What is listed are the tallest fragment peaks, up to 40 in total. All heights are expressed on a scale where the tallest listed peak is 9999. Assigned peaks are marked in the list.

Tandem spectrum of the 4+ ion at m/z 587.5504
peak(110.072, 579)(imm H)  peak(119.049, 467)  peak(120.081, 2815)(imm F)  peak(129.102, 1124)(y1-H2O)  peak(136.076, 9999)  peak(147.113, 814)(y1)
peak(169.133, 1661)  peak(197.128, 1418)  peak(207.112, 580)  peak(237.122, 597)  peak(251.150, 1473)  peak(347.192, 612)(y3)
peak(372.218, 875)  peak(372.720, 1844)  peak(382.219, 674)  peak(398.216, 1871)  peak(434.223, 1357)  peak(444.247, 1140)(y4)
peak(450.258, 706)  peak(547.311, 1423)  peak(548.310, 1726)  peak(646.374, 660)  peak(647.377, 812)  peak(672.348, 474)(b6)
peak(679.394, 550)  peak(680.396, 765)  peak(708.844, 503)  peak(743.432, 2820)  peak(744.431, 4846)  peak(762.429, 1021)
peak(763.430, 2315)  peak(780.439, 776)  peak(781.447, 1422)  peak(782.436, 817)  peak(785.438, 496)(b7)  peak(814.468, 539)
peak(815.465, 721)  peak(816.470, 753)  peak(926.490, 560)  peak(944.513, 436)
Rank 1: KVTVEDLFSEDFKIHDPEAK (confidence 0.90)
Modified residues: none | Formula: C106H163N25O35 | Calculated monoisotopic mass: 2346.1743 Da | Organism: Mus musculus | Precursor neutral mass: 2346.172 Da | Stretches of unproven order: K1-D6, F8-D16, E18-A19
Apparently also in the isolation window: IHFPLATYAPVISAEK (3+, m/z 586.33): 251.15 is b2 | 398.22 is b3 | 434.22 is y4 | 547.31 is y5 | 646.37 is y6 | 679.39 is b6 | 743.43 is y7 | 780.44 is b7 | 814.47 is y8

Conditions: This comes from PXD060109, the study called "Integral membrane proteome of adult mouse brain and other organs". Organism of origin: Mus musculus. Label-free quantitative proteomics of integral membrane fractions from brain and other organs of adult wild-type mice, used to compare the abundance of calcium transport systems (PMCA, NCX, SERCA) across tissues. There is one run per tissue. Sample conditions: genotype: wild type; material: forebrain; extract: integral membrane fraction (carbonate-extracted); time: adult. The protein sample was treated with trypsin for digestion.